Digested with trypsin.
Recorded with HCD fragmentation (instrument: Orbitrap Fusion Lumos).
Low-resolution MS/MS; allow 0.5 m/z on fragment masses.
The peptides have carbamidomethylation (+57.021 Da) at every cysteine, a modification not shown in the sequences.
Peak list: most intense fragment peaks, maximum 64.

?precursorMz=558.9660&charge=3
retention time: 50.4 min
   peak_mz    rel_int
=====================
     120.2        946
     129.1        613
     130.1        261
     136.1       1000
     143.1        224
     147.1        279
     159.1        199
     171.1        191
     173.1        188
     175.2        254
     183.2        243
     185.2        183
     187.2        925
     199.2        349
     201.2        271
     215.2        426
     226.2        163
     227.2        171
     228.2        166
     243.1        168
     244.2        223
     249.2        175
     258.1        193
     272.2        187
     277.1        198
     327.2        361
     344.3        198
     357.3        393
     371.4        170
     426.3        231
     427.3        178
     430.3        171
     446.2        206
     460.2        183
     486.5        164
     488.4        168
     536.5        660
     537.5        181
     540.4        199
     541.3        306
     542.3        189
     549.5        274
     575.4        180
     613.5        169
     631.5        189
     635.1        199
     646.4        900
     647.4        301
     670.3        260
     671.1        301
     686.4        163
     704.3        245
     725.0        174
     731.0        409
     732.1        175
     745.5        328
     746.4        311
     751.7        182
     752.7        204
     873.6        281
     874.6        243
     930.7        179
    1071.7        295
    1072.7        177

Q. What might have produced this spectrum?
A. DVEFLPTKVPYNPR (confidence 99%)

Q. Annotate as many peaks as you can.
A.
* 136.1 = imm. Y
* 120.2 = imm. F
* 187.2 = a2
* 646.4 = y5
* 536.5 = y9 2+
* 215.2 = b2
* 731.0 = y12 2+
* 745.5 = y6
* 647.4 = y5 M+1
* 1071.7 = y9
* 873.6 = y7
* 549.5 = y4
* 175.2 = y1
* 344.3 = b3
* 272.2 = y2
* 930.7 = b8
* 1072.7 = y9 M+1

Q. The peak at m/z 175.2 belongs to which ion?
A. The m/z 175.2 peak is y1, meaning the last residue (R), charge 1+.